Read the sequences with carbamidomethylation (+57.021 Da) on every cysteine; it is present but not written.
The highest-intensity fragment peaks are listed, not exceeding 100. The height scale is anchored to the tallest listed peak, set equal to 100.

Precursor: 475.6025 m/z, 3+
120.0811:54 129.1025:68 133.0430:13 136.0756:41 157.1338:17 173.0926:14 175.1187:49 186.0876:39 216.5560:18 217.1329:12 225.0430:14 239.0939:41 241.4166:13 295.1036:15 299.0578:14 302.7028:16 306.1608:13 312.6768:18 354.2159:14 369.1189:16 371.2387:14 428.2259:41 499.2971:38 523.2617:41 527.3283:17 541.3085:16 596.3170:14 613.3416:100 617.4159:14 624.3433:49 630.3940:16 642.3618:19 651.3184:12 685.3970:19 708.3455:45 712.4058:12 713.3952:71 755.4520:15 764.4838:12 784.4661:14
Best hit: RGDVITAVNGAPVR (confidence 99%)
PTMs: none; Elemental formula: C60H105N21O19; Theoretical neutral mass: 1423.7896 Da; Mass error: -2.7 ppm; Backbone bonds with an ion: 8 of 13; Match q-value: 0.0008
Interpreted peaks: 173.09 (int. TA); 175.12 (y1); 312.68 (b6-18^2+); 354.22 (y3-17); 371.24 (y3); 428.23 (b4); 499.30 (y5); 541.31 (b5); 596.32 (y6-17); 613.34 (y6); 624.34 (b6-18); 642.36 (b6); 685.40 (a7); 712.41 (y7); 713.40 (b7)

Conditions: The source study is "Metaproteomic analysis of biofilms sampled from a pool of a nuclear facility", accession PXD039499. Sample conditions: organism: biofilm bacterial community (Sphingomonas, Caulobacter, Acidovorax); material: biofilm scraped from pool wall; setting: storage pool for radioactive materials in a nuclear facility. Cleaved with trypsin. Run on Q Exactive HF.